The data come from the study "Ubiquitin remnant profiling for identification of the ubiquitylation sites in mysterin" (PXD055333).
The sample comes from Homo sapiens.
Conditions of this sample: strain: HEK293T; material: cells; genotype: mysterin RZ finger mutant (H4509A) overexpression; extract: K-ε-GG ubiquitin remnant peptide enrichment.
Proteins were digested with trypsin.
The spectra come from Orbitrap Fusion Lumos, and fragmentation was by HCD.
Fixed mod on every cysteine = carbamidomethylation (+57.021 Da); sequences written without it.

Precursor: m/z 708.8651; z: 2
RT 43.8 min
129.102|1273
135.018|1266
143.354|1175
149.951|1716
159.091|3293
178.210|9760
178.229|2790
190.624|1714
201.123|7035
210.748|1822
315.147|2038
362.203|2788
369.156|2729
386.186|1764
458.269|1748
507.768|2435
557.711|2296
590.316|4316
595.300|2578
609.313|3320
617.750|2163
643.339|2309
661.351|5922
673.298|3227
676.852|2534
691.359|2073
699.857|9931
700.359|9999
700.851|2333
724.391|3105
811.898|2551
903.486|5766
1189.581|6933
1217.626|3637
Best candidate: QAWQK(+114.04)ADINTK
Match probability: 0.99
Chemical formula: C61H97N19O20 | Monoisotopic mass: 1415.7157 Da | Precursor mass error: -0.1 ppm | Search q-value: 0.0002 | Source protein: Large ribosomal subunit protein eL14 (RPL14, P50914) | Taxon: Homo sapiens | Precursor neutral mass: 1415.716 Da
Assignments: 700.36 (prec-NH3++), 699.86 (prec-H2O++), 661.35 (y6+), 903.49 (y7+), 590.32 (y5+), 1217.63 (y9+), 609.31 (y9++), 159.09 (W immonium), 362.20 (y3+), 369.16 (b3-NH3+), 507.77 (y8-NH3++), 643.34 (y6-H2O+), 315.15 (int(WQ)), 386.19 (b3+), 458.27 (y4-NH3+), 129.10 (y1-H2O+)